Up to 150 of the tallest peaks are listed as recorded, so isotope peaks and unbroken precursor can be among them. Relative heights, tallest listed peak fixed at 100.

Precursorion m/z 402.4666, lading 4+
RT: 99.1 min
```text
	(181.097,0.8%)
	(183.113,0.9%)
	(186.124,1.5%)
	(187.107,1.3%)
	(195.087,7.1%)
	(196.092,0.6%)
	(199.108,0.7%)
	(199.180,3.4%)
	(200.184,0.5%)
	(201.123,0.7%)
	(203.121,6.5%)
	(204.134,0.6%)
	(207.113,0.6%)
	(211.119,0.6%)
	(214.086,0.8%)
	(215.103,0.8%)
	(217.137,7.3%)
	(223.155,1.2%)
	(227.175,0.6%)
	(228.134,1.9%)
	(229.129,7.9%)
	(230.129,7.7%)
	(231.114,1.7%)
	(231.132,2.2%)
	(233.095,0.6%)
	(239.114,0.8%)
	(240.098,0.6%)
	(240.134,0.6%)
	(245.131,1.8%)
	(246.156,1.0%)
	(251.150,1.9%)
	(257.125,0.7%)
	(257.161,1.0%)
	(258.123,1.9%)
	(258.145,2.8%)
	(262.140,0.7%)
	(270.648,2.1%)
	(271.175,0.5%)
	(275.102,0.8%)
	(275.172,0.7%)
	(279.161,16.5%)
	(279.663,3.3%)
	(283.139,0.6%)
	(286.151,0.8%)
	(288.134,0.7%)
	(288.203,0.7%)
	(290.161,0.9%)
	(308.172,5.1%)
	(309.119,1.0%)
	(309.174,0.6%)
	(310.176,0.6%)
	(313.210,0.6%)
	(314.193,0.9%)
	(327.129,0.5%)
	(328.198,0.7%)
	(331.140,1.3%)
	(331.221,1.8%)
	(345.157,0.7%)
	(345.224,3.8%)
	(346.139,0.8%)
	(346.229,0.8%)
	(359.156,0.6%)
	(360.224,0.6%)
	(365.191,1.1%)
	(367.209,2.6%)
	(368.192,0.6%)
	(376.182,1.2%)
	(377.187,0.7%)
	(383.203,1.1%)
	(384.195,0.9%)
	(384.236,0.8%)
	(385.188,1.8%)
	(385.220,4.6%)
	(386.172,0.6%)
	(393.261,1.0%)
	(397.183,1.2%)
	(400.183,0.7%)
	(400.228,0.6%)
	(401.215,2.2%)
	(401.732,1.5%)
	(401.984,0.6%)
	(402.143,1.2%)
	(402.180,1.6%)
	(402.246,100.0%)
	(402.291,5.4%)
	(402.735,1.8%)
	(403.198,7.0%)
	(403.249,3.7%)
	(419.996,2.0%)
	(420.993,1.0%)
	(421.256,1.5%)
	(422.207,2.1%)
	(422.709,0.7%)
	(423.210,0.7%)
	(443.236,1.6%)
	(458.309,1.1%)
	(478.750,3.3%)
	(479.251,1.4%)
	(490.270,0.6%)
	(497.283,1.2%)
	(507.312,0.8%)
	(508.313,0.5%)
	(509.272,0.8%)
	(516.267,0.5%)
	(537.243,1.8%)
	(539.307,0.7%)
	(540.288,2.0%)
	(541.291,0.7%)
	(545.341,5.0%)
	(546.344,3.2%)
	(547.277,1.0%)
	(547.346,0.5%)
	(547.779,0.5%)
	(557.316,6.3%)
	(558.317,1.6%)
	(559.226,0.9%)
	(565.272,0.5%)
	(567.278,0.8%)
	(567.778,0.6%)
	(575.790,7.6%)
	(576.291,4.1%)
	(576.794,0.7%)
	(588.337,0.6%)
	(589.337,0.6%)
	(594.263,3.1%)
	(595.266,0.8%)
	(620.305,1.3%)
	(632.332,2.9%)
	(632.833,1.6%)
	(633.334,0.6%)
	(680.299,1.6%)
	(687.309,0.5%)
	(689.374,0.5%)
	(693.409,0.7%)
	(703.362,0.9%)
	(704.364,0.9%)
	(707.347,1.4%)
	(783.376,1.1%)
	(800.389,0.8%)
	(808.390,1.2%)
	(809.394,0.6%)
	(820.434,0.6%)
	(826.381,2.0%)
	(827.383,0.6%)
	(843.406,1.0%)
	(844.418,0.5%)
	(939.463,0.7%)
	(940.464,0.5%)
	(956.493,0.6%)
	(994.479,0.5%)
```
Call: VMLIGHLGNDPERR
Confidence in the match: secure, 99%
Alternative assignments: none found
Elemental formula: C68H115N23O20S
Cleavages seen: 8 of 13
Source protein: Single-stranded DNA-binding protein 1 (ssb1, Q8KB47)
Location: 8-21
Measured neutral mass: 1605.837 Da
Ions assigned:
mz,ion
203.121,a2
231.114,b2
270.648,y4-17^2
279.161,y4^2
279.663,y4^2 isotope
308.172,int IGH
309.174,int IGH isotope
313.210,y2-18
314.193,y2-17
327.129,int NDP
331.221,y2
365.191,y9^3
383.203,int PER
384.195,y10^3
400.183,int LGND
421.256,int LIGH
422.207,y7^2
422.709,y7^2 isotope
423.210,y7^2 2nd isotope
443.236,y3-17
478.750,y8^2
479.251,y8^2 isotope
539.307,y4-18
540.288,y4-17
541.291,y4-17 isotope
547.277,y9^2
547.779,y9^2 isotope
557.316,y4
558.317,y4 isotope
567.278,y10-17^2
567.778,y10-17^2 isotope
575.790,y10^2
576.291,y10^2 isotope
576.794,y10^2 2nd isotope
632.332,y11^2
632.833,y11^2 isotope
633.334,y11^2 2nd isotope
826.381,y7-17
827.383,y7-17 isotope
843.406,y7
939.463,y8-17
940.464,y8-17 isotope
956.493,y8

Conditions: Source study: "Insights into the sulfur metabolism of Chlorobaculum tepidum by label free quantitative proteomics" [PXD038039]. In terms of species, the sample is from Chlorobaculum tepidum TLS. Conditions of this sample: material: whole cell lysate; time: 40 hours post incubation. Proteins were cut into peptides with trypsin. Fragmentation by HCD.